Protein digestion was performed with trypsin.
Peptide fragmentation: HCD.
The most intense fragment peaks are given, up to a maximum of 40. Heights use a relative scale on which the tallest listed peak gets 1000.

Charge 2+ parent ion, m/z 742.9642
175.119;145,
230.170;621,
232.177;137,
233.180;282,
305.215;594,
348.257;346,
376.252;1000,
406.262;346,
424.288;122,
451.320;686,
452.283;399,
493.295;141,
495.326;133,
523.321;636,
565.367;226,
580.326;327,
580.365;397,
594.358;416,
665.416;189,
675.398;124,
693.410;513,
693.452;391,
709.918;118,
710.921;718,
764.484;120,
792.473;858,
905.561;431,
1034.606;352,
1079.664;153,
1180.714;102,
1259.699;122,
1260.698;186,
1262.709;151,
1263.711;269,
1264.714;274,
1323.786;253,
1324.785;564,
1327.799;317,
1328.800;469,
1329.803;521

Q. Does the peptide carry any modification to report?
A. Yes (a TMTpro tag on the N-terminus and a TMTpro tag on K8).

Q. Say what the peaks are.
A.
451.320,y1
580.365,y2
693.452,y3
1079.664,y7
406.262,b1
493.295,b2
580.326,b3
693.410,b4
792.473,b5
905.561,b6
1034.606,b7
675.398,b4-18
665.416,a4
764.484,a5
305.215,tag ion

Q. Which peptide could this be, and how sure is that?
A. (tmtpro)-TSSLVLEK(tmtpro)
ID confidence: firm

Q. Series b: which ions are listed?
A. b1, b2, b3, b4, b5, b6 and b7.

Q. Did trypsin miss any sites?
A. No missed sites.

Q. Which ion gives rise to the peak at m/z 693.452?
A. The ion y3 gives the peak at m/z 693.452; it corresponds to the last 3 residues (LEK), charge 1+.

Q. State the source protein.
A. Testis-expressed protein 2 (TEX2, Q8IWB9, Homo sapiens), residues 397 to 404.